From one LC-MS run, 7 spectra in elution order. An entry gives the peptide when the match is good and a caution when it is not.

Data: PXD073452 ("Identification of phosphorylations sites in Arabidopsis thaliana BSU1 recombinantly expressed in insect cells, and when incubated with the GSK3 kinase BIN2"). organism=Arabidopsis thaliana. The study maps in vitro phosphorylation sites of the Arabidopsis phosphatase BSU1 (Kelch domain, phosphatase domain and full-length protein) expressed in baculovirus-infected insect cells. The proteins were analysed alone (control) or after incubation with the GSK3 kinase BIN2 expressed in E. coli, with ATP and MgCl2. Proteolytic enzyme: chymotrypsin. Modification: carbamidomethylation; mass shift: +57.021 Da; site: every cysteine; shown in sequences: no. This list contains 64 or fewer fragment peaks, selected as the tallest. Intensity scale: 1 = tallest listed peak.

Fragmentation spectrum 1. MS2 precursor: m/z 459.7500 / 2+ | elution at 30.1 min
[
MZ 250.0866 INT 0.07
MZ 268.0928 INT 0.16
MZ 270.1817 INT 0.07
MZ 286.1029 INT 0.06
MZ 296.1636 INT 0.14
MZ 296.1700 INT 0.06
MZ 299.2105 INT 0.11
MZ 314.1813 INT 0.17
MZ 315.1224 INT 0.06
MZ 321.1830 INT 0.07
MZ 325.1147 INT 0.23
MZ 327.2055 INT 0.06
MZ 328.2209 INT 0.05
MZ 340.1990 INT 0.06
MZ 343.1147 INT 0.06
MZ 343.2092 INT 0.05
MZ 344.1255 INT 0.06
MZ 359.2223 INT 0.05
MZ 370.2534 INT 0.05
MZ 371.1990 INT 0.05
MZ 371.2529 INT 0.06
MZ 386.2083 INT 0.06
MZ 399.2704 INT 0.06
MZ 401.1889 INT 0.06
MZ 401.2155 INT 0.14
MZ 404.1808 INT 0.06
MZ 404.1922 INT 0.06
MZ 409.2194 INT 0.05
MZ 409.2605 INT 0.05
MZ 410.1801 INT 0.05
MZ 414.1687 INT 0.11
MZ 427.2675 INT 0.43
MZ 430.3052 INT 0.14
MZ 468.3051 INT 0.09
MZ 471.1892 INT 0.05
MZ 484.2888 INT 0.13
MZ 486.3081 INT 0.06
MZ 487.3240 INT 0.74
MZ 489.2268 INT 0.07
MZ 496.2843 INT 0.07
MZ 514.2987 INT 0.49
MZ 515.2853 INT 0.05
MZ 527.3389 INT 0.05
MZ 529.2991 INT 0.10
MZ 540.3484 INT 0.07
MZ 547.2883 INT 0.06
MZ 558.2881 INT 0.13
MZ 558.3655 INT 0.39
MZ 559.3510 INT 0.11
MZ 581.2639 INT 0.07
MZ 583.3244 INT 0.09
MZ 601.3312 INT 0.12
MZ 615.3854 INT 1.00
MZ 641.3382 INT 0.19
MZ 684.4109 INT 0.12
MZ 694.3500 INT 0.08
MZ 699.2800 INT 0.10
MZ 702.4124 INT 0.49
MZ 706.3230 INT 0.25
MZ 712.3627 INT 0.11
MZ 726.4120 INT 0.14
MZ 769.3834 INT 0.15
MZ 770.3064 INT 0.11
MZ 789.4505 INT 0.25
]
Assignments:
ion	m/z
y4	430.3052
y5 +G	487.3240
y6 +A	558.3655
y7 +G	615.3854
y8 +S	702.4124
y9 +S	789.4505
y8-H2O	684.4109
b3-H2O	286.1029
b5-H2O	414.1687
b6-H2O	471.1892
b8-H2O	712.3627
b9-H2O	769.3834
internal GKI	299.2105
internal GAGK	314.1813
Likeliest peptide: ESSGAGKIGL
ID confidence: very strong, 99%
Error: +4.0 ppm
Matched intensity: 43%
Species: Homo sapiens

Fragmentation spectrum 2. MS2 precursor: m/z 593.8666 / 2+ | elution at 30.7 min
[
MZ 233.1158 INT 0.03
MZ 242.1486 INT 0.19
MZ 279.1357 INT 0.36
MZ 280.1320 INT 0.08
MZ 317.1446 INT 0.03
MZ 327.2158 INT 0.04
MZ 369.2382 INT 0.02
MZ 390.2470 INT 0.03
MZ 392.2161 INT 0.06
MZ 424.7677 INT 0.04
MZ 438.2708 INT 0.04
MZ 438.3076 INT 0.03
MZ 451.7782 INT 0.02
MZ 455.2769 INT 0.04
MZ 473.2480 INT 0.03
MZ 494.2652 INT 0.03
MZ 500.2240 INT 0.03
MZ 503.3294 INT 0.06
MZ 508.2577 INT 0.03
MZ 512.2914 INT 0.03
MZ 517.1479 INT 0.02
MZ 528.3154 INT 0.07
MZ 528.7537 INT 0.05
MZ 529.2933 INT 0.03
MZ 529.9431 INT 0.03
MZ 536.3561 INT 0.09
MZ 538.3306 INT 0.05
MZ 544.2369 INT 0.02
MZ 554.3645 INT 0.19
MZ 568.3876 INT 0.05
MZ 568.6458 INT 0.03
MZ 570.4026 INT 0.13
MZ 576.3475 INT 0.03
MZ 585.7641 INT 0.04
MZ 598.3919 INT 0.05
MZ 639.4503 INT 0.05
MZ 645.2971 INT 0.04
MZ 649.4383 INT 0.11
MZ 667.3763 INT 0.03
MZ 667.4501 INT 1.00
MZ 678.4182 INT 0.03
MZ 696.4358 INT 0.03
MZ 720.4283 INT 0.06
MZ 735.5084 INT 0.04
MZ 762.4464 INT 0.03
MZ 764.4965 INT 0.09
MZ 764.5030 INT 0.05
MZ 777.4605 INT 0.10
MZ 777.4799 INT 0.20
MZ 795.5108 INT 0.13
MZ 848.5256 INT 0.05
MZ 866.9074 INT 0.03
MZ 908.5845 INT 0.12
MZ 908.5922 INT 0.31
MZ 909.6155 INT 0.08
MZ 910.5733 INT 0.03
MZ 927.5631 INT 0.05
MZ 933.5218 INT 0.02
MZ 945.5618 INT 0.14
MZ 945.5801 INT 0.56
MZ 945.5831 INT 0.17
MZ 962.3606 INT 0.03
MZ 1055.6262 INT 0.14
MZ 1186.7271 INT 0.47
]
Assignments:
ion	m/z
y2 +PY	279.1357
y3 +I	392.2161
y6 +TKV	720.4283
y7 +K	848.5256
y7²⁺	424.7677
y8 +P	945.5801
b2 +IQ	242.1486
b6	696.4358
b7 +V	795.5108
b8 +I	908.5922
b9²⁺ +P	503.3294
y8-H2O	927.5631
y9-H2O	1055.6262
y9-H2O²⁺	528.3154
b6-H2O	678.4182
precursor	1186.7271
internal KVIP	438.3076
internal PKTKV	554.3645
internal PKTKVI	667.4501
Likeliest peptide: IQPKTKVIPY
ID confidence: very strong, 99%
Error: +5.5 ppm
Matched intensity: 61%
Species: Bos taurus

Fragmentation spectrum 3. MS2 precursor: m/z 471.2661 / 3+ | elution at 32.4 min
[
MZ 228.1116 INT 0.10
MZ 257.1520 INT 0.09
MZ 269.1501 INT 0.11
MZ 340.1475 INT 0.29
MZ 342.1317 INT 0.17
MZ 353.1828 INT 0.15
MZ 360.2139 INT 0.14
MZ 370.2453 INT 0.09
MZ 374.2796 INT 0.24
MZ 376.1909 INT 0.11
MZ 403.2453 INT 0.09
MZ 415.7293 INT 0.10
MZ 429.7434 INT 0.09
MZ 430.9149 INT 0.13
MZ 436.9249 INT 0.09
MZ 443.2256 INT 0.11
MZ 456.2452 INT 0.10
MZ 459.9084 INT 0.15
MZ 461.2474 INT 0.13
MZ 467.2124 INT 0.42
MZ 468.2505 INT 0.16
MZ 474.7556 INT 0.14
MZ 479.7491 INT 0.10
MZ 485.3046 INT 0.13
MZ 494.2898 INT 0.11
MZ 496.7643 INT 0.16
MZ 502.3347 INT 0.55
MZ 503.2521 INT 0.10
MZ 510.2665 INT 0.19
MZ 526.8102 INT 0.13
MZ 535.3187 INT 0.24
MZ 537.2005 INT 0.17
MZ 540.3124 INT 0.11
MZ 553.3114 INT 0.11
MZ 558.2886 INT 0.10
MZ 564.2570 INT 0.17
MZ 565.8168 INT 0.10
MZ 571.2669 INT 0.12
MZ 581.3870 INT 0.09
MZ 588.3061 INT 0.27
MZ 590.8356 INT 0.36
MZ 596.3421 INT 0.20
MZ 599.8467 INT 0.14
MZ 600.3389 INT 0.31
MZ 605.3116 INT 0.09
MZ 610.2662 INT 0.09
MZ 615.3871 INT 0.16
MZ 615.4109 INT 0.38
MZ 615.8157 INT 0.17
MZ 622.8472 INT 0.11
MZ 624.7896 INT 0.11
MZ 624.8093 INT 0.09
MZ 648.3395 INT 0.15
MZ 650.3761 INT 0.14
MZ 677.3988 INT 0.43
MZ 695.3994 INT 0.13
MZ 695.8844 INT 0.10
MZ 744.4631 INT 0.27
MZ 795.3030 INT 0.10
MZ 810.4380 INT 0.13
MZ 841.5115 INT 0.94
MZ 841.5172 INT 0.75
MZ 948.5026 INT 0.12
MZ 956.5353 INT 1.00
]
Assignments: no ion series assigned
Likeliest peptide: unknown

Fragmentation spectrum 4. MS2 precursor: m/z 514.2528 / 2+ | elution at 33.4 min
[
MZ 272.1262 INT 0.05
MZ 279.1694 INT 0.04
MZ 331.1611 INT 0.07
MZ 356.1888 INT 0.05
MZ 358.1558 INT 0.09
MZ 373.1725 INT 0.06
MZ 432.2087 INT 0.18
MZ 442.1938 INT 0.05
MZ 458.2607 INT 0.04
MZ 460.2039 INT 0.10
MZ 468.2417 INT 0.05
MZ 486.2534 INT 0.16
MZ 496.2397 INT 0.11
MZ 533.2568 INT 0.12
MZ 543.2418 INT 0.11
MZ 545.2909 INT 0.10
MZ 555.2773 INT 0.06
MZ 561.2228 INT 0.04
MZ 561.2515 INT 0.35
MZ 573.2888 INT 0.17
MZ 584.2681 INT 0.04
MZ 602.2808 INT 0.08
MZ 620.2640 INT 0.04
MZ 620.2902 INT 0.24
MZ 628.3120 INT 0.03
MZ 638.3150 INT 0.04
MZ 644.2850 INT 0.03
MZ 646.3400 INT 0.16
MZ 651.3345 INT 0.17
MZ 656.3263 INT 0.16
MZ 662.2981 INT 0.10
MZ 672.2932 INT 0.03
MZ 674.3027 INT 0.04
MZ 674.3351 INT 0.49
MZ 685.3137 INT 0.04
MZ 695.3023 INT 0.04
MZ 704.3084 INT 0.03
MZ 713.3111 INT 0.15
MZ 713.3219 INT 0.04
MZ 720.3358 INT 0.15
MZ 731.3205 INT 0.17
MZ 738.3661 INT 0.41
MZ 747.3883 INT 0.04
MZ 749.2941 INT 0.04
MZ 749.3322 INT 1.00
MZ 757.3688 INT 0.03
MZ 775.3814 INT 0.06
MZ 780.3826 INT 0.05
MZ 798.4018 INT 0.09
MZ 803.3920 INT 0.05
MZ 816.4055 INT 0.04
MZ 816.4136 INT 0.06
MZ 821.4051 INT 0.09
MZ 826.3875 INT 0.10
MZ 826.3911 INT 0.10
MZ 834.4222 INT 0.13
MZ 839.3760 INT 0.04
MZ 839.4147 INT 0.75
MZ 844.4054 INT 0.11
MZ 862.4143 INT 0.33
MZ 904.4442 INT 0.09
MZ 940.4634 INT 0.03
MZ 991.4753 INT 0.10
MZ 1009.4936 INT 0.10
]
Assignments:
ion	m/z
y2 +LF	279.1694
y5 +KDE	651.3345
y6 +S	738.3661
y7 +T	839.4147
y8 +T	940.4634
b6	620.2902
b7 +E	749.3322
b8 +L	862.4143
y7-H2O	821.4051
b3-H2O	272.1262
b6-H2O	602.2808
b7-H2O	731.3205
b8-H2O	844.4054
a8	834.4222
internal SKD	331.1611
internal KDE	373.1725
internal TSKD	432.2087
internal SKDE	460.2039
internal KDEL	486.2534
Likeliest peptide: STTSKDELF
ID confidence: very strong, 99%
Error: +4.0 ppm
Matched intensity: 51%

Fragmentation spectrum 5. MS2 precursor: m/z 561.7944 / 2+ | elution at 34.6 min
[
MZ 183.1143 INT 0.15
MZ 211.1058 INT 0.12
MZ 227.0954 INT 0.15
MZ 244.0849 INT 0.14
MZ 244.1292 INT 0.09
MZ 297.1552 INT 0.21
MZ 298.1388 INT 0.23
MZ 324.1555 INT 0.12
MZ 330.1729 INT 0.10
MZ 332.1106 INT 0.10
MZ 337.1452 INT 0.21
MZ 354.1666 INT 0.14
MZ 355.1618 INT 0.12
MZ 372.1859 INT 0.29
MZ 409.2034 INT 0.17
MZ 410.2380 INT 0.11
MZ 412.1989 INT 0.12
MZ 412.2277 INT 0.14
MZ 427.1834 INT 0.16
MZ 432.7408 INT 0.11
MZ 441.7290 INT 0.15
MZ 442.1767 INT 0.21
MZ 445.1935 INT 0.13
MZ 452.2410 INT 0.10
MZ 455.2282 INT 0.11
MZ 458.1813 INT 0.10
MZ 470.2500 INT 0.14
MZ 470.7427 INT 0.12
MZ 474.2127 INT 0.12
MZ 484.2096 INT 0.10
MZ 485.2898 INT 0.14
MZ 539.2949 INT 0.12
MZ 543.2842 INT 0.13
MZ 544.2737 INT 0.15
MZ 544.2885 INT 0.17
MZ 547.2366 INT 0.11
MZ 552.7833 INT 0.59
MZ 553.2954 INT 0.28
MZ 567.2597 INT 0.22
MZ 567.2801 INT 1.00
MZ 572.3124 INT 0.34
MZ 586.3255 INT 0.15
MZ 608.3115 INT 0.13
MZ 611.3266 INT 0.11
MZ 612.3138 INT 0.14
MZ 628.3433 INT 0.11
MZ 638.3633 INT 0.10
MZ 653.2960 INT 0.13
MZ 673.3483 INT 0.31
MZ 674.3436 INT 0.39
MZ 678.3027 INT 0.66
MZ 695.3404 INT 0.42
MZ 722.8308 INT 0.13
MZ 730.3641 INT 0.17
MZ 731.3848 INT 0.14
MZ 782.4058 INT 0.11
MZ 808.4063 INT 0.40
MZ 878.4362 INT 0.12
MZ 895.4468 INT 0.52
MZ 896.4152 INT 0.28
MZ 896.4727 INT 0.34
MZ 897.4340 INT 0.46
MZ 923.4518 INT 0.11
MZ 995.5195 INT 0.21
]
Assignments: no ion series assigned
Likeliest peptide: no confident match

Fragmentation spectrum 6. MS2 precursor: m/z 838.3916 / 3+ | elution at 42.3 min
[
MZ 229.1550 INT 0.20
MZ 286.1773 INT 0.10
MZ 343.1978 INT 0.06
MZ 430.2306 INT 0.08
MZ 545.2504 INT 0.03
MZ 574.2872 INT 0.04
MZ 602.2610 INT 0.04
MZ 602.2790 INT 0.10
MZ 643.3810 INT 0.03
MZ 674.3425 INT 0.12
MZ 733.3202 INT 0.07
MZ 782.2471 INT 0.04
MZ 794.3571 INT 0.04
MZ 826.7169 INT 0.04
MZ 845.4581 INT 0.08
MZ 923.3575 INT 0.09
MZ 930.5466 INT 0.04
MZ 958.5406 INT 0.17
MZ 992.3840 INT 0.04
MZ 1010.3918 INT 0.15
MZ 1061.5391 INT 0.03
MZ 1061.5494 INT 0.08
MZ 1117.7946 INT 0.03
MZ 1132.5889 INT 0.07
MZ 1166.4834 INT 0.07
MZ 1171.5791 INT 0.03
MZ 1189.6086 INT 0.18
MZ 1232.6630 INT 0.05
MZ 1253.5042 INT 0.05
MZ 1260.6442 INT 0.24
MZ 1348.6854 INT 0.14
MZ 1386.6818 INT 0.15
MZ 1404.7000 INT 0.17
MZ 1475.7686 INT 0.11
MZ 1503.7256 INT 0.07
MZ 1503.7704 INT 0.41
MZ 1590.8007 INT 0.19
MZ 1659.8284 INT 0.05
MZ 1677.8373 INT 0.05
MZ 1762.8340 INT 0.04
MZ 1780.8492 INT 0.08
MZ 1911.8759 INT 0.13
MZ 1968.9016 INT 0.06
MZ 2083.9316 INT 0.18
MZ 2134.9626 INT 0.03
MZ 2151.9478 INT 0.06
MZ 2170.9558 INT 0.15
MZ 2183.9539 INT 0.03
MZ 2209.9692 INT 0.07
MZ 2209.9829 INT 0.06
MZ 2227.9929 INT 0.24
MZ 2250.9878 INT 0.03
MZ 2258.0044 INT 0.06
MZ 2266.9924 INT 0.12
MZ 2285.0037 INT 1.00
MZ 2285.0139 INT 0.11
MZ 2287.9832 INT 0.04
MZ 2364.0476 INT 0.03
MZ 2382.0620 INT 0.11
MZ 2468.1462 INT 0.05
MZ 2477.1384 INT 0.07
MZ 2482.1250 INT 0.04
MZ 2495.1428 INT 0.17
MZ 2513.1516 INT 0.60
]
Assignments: no ion series assigned
Likeliest peptide: unidentified

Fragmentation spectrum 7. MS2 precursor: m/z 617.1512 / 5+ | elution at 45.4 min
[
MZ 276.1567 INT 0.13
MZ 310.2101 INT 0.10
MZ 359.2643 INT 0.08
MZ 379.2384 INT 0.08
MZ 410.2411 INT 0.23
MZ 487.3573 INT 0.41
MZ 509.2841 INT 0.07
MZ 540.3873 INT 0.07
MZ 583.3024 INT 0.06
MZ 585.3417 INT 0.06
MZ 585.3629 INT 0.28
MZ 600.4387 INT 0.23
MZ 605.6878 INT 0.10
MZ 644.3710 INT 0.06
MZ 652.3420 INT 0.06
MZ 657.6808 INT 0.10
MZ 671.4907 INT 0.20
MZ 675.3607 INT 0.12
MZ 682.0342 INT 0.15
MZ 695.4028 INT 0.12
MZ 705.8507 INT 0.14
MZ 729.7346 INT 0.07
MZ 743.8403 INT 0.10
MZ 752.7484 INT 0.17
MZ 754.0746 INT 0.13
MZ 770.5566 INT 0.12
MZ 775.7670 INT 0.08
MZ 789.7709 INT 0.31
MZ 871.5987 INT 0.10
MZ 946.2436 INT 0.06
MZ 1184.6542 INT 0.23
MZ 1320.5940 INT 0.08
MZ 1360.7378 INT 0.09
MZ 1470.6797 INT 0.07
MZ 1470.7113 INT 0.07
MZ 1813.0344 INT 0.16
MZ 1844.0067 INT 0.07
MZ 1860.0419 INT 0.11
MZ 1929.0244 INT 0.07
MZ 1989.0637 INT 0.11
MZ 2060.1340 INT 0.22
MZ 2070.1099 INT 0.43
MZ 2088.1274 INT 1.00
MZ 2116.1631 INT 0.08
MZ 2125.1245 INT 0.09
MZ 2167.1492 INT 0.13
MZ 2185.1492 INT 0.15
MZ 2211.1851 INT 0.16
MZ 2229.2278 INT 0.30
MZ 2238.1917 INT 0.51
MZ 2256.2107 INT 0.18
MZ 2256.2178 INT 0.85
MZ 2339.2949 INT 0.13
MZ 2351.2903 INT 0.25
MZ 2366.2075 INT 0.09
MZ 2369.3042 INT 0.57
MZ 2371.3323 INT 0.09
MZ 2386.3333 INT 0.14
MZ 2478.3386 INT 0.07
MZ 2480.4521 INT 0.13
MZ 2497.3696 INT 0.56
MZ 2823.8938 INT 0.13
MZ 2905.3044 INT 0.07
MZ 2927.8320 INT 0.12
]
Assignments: no ion series assigned
Likeliest peptide: none found